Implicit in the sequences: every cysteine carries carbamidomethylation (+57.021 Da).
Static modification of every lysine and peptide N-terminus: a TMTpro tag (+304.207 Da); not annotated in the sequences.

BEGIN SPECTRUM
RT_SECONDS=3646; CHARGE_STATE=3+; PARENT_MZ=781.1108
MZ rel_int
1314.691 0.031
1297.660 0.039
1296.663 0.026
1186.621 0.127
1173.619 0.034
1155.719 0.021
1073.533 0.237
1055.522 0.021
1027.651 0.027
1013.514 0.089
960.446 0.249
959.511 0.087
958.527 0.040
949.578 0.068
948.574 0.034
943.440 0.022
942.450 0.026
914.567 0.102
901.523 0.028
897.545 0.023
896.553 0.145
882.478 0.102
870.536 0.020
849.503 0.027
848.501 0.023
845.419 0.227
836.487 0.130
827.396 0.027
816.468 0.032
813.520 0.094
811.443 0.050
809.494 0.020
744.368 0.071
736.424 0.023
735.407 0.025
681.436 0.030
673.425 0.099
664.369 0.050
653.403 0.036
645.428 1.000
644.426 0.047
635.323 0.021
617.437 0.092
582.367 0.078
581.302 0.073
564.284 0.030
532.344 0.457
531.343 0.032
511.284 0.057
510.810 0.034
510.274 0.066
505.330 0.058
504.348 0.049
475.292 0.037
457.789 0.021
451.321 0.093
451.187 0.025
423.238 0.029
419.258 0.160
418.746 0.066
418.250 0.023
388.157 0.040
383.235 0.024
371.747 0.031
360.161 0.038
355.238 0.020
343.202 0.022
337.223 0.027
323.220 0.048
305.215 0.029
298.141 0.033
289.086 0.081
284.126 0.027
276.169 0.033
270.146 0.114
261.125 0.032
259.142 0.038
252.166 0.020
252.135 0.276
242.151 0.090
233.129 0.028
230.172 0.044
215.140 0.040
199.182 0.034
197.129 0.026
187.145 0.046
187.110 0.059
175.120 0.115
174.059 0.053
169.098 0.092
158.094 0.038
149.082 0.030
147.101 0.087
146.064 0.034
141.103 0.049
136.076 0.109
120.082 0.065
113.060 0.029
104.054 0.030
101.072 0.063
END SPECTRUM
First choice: NLLPATLQLIDTYASFTR (99%)
Modified residues: only the fixed ones
Elemental formula: C101[13C]7H174N24[15N]2O31
Monoisotopic mass: 2340.3014 Da
Mass error: +3.9 ppm
Protein match: E3 ubiquitin-protein ligase UBR4 (Ubr4, A2AN08)
Protein positions: 1156-1173
Organism: Mus musculus
Precursor neutral mass: 2340.311 Da
Order taken from the database: P4-A5
Assigned peaks: 101.072 (immonium Q); 120.082 (immonium F); 136.076 (immonium Y); 141.103 (int(PA-CO)); 158.094 (y1-NH3); 169.098 (int(PA)); 175.120 (y1); 187.145 (int(TL-CO)); 197.129 (int(TL-H2O)); 215.140 (int(TL)); 242.151 (int(LQ)); 252.135 (int(PAT-H2O)); 259.142 (y2-NH3); 270.146 (int(PAT)); 276.169 (y2); 305.215 (cleaved tag); 343.202 (int(TLQ)); 355.238 (int(LQL)); 419.258 (b1); 423.238 (y3); 451.187 (int(DTYA)); 504.348 (a2); 510.274 (y4); 532.344 (b2); 564.284 (y5-NH3); 581.302 (y5); 617.437 (a3); 645.428 (b3); 744.368 (y6); 813.520 (b5); 845.419 (y7); 896.553 (b6-H2O); 897.545 (b6-NH3); 914.567 (b6); 960.446 (y8); 1027.651 (b7); 1055.522 (y9-H2O); 1073.533 (y9); 1155.719 (b8); 1186.621 (y10); 1296.663 (y11-H2O); 1297.660 (y11-NH3); 1314.691 (y11)
Likely co-fragmented peptide: SIPAYLAETLYYAMK (3+), giving 451.321 (y1); 505.330 (b2); 582.367 (y2); 653.403 (y3); 673.425 (b4); 816.468 (y4); 836.487 (b5); 949.578 (b6)

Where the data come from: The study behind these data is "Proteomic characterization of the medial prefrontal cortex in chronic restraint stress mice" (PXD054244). Species: Mus musculus. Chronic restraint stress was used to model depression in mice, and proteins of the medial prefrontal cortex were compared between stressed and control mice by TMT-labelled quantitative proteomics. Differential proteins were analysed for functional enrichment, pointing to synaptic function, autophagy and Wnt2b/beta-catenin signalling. The sample: material: medial prefrontal cortex. The sample was digested using trypsin. The mass spectrometer was Orbitrap Fusion Lumos.